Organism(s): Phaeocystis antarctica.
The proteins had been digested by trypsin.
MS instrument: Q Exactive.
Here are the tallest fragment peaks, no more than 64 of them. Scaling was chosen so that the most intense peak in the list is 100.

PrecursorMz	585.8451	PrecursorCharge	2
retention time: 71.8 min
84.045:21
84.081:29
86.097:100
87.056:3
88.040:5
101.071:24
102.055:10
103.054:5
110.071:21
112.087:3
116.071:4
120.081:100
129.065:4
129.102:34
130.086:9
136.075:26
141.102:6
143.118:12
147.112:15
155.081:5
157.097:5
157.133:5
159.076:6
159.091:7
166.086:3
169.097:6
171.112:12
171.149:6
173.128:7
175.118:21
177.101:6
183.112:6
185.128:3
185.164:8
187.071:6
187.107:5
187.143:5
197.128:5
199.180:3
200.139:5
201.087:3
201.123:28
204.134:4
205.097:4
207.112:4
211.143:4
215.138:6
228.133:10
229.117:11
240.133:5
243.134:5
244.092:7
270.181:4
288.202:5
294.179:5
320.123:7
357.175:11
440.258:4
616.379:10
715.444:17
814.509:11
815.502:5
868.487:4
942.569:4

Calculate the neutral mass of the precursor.
Result 1169.676 Da; calc: (m/z − 1.00728) × 2.

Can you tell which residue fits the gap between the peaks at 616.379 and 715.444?
Measured gap 99.065 versus residue mass 99.068: a match to valine (V).

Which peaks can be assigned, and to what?
175.118 -> y1 | 288.202 -> y2 | 616.379 -> y5 | 715.444 -> y6 | 814.509 -> y7 | 942.569 -> y8 | 229.117 -> b2 | 357.175 -> b3 | 88.040 -> a1 | 201.123 -> a2 | 84.045 -> imm Q-NH3 | 86.097 -> imm L/I | 87.056 -> imm N | 101.071 -> imm Q | 112.087 -> imm R-NH3

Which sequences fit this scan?
DLQVVTINLR
Est. probability: 99%

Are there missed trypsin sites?
Zero missed sites.

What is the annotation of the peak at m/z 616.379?
m/z 616.379 is y5: the last 5 residues (TINLR), charge 1+.